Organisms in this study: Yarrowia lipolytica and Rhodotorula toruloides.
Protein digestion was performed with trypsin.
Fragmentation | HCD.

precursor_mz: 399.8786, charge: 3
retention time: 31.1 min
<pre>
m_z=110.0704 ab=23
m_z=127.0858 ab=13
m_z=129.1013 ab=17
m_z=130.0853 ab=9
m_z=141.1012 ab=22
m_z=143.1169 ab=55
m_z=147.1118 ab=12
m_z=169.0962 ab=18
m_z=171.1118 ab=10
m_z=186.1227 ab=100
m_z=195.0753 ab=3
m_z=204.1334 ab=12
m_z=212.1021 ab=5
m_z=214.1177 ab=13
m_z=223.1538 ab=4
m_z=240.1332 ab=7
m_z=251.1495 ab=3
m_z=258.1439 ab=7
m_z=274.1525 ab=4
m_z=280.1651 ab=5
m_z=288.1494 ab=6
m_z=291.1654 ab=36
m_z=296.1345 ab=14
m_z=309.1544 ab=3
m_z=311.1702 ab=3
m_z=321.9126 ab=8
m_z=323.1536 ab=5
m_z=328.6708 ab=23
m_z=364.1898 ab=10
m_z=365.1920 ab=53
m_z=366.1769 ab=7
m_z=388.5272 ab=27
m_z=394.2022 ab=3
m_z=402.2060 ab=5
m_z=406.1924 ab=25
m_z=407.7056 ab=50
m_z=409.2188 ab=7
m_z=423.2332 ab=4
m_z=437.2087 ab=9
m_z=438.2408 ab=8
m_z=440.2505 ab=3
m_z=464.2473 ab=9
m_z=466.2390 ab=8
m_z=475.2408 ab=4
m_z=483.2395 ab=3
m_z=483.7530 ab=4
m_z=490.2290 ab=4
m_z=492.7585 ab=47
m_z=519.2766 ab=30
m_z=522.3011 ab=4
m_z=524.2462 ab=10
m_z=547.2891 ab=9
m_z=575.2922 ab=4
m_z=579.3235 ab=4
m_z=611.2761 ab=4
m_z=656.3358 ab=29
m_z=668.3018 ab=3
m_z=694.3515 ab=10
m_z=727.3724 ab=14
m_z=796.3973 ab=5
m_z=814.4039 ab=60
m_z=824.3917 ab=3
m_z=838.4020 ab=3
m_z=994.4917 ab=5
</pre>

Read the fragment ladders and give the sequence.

Precursor m/z 399.8786, charge 3+, neutral mass 1196.614 Da.

Take water plus a proton (19.018) as the start and read the y series from the C-terminus:
y1 147.1118: +128.0940 = K
y2 204.1334: +57.0216 = G
y3 291.1654: +87.0320 = S
y4 406.1924: +115.0270 = D
y5 519.2766: +113.0842 = L/I
y6 656.3358: +137.0592 = H
y7 727.3724: +71.0366 = A
y8 814.4039: +87.0315 = S
Between the last y ion and the whole peptide (MH+): 383.22 = an unassigned stretch

b-ion ladder, read starting at the N-terminus, from a single proton (1.007):
b2 214.1177: +213.1104 = a gap, perhaps G + R, or N + V
b 994.4917: +780.3740 = an unassigned stretch
Remainder from the last b ion to MH+ minus water: 185.12 = a gap, perhaps G + K

Between the cleavages of b 214.1177 and y 814.4039, by the precursor mass: 170.11 = a gap, perhaps A + V, or G + L/I

Together the steps give <gap 213.1104><gap 170.11>SAHLDSGK, with each open stretch written as its mass. Any L could be I.

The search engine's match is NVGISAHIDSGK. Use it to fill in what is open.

The gap of 213.1104 is NV, calculated 213.111.
The gap of 170.11 is GI, calculated 170.106.
Total: 1196.615 Da calculated, 1196.614 Da from the precursor.

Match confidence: 0.99
Fragment assignments:
110.0704	imm. H
129.1013	y1-H2O
130.0853	y1-NH3
143.1169	GI-CO internal
147.1118	y1
171.1118	GI internal
186.1227	a2
204.1334	y2
214.1177	b2
223.1538	HI-CO internal
240.1332	GIS-H2O internal
251.1495	HI internal
258.1439	GIS internal
291.1654	y3
296.1345	SAH internal
328.6708	y6^2
364.1898	y7^2
366.1769	HID internal
394.2022	parent-NH3^3
406.1924	y4
407.7056	y8^2
409.2188	ISAH internal
464.2473	y9^2
483.7530	y10-H2O^2
492.7585	y10^2
519.2766	y5
656.3358	y6
727.3724	y7
796.3973	y8-H2O
814.4039	y8
994.4917	b10